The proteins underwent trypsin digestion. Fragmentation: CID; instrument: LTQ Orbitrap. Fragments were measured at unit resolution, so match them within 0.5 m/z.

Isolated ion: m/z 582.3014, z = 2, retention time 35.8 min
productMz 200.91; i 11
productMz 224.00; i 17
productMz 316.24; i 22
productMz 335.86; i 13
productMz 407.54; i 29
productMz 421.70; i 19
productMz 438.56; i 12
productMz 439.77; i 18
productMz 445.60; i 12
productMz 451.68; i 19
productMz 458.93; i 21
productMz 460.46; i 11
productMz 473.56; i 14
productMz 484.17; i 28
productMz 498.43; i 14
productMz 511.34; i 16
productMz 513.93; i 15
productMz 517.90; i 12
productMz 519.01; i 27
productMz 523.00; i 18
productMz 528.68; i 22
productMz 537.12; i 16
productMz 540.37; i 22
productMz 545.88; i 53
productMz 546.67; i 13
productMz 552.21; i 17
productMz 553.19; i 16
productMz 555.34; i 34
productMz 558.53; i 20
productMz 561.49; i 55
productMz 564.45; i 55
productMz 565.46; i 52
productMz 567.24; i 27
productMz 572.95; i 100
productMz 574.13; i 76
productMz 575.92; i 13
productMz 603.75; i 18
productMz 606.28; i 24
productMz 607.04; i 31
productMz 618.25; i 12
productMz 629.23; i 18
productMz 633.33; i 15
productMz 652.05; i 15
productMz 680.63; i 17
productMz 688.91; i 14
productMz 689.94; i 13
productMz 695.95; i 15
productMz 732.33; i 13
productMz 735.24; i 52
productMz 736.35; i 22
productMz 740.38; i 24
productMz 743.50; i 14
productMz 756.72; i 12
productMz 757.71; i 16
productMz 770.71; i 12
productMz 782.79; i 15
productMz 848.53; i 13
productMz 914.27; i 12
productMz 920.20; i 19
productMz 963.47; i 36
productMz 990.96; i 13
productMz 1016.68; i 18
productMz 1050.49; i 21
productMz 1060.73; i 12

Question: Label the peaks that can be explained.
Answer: 606.28: y5, 735.24: y6 +E, 848.53: y7 +I, 963.47: y8 +D, 1050.49: y9 +S, 316.24: b3 +ISD, 629.23: b6 +IEA, 740.38: b7-NH3, 572.95: prec-H2O++, 736.35: y6 isotope

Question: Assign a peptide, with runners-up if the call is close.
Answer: ISDIEAQYPK
Confidence in the match: high

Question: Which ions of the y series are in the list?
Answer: y5, y6, y7, y8 and y9.